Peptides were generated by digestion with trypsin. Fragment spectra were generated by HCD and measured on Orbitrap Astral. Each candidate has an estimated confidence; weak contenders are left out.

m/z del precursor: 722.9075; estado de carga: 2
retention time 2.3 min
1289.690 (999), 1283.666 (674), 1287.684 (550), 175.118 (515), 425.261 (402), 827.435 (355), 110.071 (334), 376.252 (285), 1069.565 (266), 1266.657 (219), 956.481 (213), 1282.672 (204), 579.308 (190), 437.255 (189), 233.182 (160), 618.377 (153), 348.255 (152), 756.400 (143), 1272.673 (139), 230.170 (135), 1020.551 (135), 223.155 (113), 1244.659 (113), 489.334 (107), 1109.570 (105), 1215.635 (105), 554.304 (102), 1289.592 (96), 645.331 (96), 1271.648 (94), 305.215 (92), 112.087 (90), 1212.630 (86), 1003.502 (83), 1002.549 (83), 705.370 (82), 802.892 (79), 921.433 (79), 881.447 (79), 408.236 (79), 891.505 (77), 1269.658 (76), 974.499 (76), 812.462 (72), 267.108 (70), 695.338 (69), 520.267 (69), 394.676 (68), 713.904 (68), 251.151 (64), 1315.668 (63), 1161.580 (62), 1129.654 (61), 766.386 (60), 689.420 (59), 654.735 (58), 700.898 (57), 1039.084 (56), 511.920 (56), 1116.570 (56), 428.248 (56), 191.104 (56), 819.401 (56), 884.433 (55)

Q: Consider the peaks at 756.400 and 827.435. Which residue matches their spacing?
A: With a residue mass of 71.037, alanine (A) matches the gap of 71.035.

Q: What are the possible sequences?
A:
1. [TMTpro]-ALEATTEHIR 0.99

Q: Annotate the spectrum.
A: 110.071 = immonium H, 112.087 = immonium R-NH3, 175.118 = y1, 305.215 = whole tag, 348.255 = a1, 376.252 = b1, 408.236 = y3-NH3, 425.261 = y3, 489.334 = b2, 554.304 = y4, 579.308 = b8^2+, 618.377 = b3, 689.420 = b4, 713.904 = precursor-H2O^2+, 756.400 = y6, 827.435 = y7, 891.505 = b6, 956.481 = y8, 1002.549 = b7-H2O, 1020.551 = b7, 1069.565 = y9

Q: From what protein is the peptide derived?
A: Talin-1 (TLN1, Q9Y490), residues 2145 to 2154.